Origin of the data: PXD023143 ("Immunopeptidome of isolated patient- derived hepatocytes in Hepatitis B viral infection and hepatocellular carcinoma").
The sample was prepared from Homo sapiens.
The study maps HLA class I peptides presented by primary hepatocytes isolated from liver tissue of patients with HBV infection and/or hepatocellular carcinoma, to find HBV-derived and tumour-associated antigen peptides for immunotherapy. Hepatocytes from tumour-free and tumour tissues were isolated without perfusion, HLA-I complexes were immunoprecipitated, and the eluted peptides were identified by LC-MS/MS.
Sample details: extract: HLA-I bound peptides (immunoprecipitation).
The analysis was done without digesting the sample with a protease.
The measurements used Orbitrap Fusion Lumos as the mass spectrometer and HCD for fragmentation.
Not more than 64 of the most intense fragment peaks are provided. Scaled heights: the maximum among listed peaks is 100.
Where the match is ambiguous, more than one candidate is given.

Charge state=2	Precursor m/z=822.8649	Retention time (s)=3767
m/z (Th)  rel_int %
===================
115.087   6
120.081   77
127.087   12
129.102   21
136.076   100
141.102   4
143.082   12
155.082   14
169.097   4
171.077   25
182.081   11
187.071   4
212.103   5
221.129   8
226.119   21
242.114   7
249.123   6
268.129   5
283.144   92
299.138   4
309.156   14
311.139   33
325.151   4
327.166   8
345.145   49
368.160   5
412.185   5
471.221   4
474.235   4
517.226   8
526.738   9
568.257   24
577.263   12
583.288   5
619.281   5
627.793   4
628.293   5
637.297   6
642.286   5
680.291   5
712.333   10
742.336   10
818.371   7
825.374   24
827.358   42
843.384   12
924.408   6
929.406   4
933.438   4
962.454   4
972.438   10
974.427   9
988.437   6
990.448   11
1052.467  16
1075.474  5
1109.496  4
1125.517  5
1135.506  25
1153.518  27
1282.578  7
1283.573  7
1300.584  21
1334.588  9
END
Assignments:
182.081,y1 +Y
345.145,y2 +Y
818.371,y6
1334.588,y11
311.139,b2 +FY
368.160,b3 +G
583.288,b5 +SK
712.333,b6 +E
827.358,b7 +D
924.408,b8 +P
1052.467,b9 +Q
526.738,b9²⁺
1153.518,b10 +T
577.263,b10²⁺
1300.584,b11 +F
1135.506,b10-H2O
568.257,b10-H2O²⁺
1282.578,b11-H2O
642.286,b11-NH3²⁺
283.144,a2
1125.517,a10
221.129,TF-CO internal
226.119,PQ internal
249.123,TF internal
309.156,PQT-H2O internal
327.166,PQT internal
412.185,TFY internal
474.235,PQTF internal
637.297,PQTFY internal
120.081,immonium F
136.076,immonium Y
1283.573,b11-H2O isotope
Top hit: FYGSKEDPQTFYY [very high, 99%]
Modified residues: none
Calculated monoisotopic mass: 1643.7144 Da
Precursor error: +0.5 ppm
Matched intensity: 72%
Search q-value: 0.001
Source protein: Serotransferrin (TF, P02787)
Location: 103-115
Protein's organism: Homo sapiens
Order taken from the database: F1-Y2, S4-K5